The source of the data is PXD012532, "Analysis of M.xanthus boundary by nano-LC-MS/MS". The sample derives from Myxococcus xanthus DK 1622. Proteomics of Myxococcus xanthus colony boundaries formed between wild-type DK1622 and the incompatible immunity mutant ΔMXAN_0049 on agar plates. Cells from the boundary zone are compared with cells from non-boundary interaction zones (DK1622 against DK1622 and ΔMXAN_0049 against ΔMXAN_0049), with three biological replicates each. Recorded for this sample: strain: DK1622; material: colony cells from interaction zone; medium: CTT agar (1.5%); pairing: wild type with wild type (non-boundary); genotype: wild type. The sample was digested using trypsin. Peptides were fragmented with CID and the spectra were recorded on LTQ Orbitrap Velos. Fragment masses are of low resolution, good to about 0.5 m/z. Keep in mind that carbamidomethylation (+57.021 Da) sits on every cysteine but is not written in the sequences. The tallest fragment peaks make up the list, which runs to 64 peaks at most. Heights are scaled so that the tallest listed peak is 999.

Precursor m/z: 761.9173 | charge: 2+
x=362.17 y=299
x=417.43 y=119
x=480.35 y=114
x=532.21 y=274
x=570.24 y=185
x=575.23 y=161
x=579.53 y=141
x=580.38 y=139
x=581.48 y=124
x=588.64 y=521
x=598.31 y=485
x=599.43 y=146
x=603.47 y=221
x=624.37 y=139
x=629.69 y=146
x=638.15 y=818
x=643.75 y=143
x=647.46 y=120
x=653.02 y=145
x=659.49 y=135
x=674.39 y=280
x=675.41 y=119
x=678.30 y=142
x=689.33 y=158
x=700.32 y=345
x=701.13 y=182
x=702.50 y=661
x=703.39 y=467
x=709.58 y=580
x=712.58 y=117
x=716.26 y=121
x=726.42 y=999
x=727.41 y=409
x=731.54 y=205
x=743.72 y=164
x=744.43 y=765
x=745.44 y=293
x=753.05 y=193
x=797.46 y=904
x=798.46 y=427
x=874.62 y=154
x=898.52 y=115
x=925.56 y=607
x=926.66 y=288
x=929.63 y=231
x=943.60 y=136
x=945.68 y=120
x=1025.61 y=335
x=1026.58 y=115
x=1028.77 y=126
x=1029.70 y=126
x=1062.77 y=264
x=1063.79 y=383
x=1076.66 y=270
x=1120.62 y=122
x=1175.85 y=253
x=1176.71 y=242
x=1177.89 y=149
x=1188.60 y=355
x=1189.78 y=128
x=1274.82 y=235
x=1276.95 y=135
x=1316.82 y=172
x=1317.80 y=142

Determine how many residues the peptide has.
The peptide is 14 residues long.

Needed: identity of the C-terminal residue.
Threonine, T.

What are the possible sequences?
VFDVHKPGPVVVET - high, 99%

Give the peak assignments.
  700.32 y7+
  797.46 y8+
  925.56 y9+
  712.58 y13++
  362.17 b3+
  598.31 b5+
  726.42 b6+
  1076.66 b10+
  588.64 b11++
  1274.82 b12+
  702.50 b13++
  570.24 a5+
  753.05 parent-H2O++
  599.43 b5+ iso1
  701.13 y7+ iso1
  727.41 b6+ iso1
  798.46 y8+ iso1
  926.66 y9+ iso1

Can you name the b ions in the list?
b3, b5, b6, b10, b11, b12 and b13.

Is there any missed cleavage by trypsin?
No missed sites.

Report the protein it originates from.
Lipoprotein (MXAN_7333, Q1CVX7), residues 89 to 102.

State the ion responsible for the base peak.
m/z 726.42 = b6+; the first 6 residues (VFDVHK), charge 1+.